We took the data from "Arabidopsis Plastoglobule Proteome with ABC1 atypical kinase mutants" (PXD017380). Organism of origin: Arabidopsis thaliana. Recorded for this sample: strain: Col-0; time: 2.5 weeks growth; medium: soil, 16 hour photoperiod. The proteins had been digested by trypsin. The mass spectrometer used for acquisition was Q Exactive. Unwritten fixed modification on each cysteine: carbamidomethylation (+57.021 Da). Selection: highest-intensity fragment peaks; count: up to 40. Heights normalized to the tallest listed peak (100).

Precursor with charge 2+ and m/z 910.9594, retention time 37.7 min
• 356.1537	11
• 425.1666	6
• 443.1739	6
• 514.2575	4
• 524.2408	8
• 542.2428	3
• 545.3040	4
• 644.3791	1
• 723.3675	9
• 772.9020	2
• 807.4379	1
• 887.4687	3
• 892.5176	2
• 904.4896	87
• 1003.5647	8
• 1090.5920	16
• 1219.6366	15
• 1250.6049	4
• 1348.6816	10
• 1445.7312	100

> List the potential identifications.
1. EFVPEESVPYVGEALR, 0.99

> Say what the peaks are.
545.30 is y5 | 644.38 is y6 | 723.37 is y13 2+ | 772.90 is y14 2+ | 807.44 is y7 | 887.47 is y8-NH3 | 904.49 is y8 | 1003.56 is y9 | 1090.59 is y10 | 1219.64 is y11 | 1348.68 is y12 | 1445.73 is y13

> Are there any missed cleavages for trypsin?
No missed sites.